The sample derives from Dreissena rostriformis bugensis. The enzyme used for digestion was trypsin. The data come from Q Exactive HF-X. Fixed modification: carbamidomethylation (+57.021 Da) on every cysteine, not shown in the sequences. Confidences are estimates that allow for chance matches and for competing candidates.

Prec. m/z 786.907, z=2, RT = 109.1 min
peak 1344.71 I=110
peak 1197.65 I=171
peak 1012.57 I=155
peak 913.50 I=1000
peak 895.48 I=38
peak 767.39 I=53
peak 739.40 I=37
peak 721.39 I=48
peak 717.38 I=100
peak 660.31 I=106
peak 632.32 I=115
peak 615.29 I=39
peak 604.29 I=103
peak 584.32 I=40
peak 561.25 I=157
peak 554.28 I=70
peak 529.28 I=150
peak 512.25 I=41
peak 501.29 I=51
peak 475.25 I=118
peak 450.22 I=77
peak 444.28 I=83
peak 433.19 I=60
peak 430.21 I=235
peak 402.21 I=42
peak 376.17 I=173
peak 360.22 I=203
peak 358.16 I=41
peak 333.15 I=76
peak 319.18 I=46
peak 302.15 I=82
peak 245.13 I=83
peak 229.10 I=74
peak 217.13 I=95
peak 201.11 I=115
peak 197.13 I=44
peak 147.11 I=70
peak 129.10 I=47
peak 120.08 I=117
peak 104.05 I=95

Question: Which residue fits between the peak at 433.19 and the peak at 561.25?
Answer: The gap equals 128.06 and corresponds to glutamine (Q), which has a residue mass of 128.06.

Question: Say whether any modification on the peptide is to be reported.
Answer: The answer is no.

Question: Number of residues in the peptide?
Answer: Its length is 15 residues.

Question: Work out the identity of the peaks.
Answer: y1 +K = 147.11 | y4 +GGV = 360.22 | y5 +D = 475.25 | y6 +E = 604.29 | y7 +I = 717.38 | y9 +PV = 913.50 | y10 +V = 1012.57 | y12 +GQ = 1197.65 | y13 +F = 1344.71 | y14²⁺ +P = 721.39 | b2 +MP = 229.10 | b3 +F = 376.17 | b4 +G = 433.19 | b5 +Q = 561.25 | b6 +V = 660.31 | y1-H2O = 129.10 | b3-H2O = 358.16 | a2 = 201.11 | a6 = 632.32 | internal-VP = 197.13 | internal-PF-CO = 217.13 | internal-PF = 245.13 | internal-PFG = 302.15 | internal-FGQ = 333.15 | internal-PFGQ = 430.21 | internal-PFGQV = 529.28 | internal-PVIED = 554.28 | imm. M = 104.05 | imm. F = 120.08

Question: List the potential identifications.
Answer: MPFGQVPVIEDGGVK
Chance of being right: 0.99

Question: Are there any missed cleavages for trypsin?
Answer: No.

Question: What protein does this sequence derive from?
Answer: Pi glutathion S-transferase (pi-gst, A0A0M7B7N7), residues 29 to 43; the same sequence is also encoded elsewhere (other genes: 4).